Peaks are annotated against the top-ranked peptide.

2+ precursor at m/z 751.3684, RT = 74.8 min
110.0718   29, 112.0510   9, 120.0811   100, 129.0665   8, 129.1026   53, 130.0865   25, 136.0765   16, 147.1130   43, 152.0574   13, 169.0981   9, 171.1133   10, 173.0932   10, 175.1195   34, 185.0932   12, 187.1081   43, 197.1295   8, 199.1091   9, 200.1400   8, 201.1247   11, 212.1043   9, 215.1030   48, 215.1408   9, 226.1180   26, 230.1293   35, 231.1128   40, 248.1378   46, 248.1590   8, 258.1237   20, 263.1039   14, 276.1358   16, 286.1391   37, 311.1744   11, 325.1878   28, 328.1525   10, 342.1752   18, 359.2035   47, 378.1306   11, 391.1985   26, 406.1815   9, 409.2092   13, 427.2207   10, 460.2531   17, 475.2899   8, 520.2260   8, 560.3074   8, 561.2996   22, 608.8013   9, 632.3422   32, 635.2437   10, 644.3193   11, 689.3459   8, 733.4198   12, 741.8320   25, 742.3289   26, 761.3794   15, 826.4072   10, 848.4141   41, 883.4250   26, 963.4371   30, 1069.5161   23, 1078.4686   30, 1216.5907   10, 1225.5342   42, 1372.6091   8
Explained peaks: 110.07 is immonium H; 120.08 is immonium F; 129.10 is y1-H2O; 130.09 is y1-NH3; 147.11 is y1; 187.11 is a2; 215.10 is b2; 286.14 is b3; 391.20 is int(FSVG); 560.31 is y5; 608.80 is y11²⁺; 644.32 is y12²⁺; 689.35 is y6; 826.41 is y7; 883.43 is y8; 1069.52 is y10; 1216.59 is y11
Putative peptide: DVAFSVGHEQDGIK [confident, 99%]
Monoisotopic mass: 1500.7209 Da
Mass error: +0.9 ppm
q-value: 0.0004
Source protein: Probable peptidyl-glycine alpha-amidating monooxygenase pamn-1 (pamn-1, P83388)
Order not shown by the fragments: D1-V2, S5-V6, Q10-I13

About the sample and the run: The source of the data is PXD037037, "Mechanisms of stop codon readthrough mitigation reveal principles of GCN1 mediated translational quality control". The study covers Caenorhabditis elegans and Homo sapiens. Proteins were cut into peptides with trypsin. Data were collected with HCD fragmentation on Q Exactive HF.